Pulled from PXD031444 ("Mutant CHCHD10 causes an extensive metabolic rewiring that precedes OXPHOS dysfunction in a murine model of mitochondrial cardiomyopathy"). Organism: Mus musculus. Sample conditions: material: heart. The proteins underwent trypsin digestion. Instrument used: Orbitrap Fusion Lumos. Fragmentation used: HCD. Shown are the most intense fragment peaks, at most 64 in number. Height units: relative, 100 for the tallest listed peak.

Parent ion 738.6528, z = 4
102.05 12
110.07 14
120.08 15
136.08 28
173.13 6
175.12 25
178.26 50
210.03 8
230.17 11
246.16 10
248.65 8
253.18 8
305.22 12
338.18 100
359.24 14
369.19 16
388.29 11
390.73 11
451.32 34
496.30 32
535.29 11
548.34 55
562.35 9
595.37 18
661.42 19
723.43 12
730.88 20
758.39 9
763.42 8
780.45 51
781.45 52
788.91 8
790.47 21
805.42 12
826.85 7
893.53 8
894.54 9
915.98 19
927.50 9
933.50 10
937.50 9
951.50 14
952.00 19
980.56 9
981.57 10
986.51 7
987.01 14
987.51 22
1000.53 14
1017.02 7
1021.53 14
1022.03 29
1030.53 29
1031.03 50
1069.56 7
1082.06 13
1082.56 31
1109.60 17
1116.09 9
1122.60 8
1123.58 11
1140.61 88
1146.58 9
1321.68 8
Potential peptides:
1) DK(+304.21)LEYFEERPFAAASIGQVHLAR (99%)
Modifications: a TMTpro tag on K2
Chemical formula: C128[13C]7H208N34[15N]2O38
Theoretical neutral mass: 2950.5626 Da
Precursor mass error: +6.6 ppm
Share of listed intensity explained: 40%
Measured neutral mass: 2950.582 Da
Residues whose order the peaks leave open: D1-K2, Y5-A14
Fragment annotation:
102.05 12 Imm-E
110.07 14 Imm-H
120.08 15 Imm-F
136.08 28 Imm-Y
173.13 6 unassigned
175.12 25 y1
178.26 50 unassigned
210.03 8 unassigned
230.17 11 unassigned
246.16 10 y2
248.65 8 y4++
253.18 8 unassigned
305.22 12 intact tag
338.18 100 unassigned
359.24 14 y3
369.19 16 unassigned
388.29 11 unassigned
390.73 11 y7++
451.32 34 unassigned
496.30 32 y4
535.29 11 unassigned
548.34 55 b2
562.35 9 unassigned
595.37 18 y5
661.42 19 b3
723.43 12 y6
730.88 20 unassigned
758.39 9 unassigned
763.42 8 y7-NH3
780.45 51 y7
781.45 52 y7 M+1
788.91 8 unassigned
790.47 21 b4
805.42 12 unassigned
826.85 7 unassigned
893.53 8 y8
894.54 9 y8 M+1
915.98 19 unassigned
927.50 9 unassigned
933.50 10 unassigned
937.50 9 unassigned
951.50 14 unassigned
952.00 19 unassigned
980.56 9 y9
981.57 10 y9 M+1
986.51 7 b14++
987.01 14 b14++ M+1
987.51 22 b14++ M+2
1000.53 14 unassigned
1017.02 7 unassigned
1021.53 14 unassigned
1022.03 29 unassigned
1030.53 29 unassigned
1031.03 50 unassigned
1069.56 7 unassigned
1082.06 13 unassigned
1082.56 31 unassigned
1109.60 17 unassigned
1116.09 9 unassigned
1122.60 8 unassigned
1123.58 11 unassigned
1140.61 88 unassigned
1146.58 9 unassigned
1321.68 8 unassigned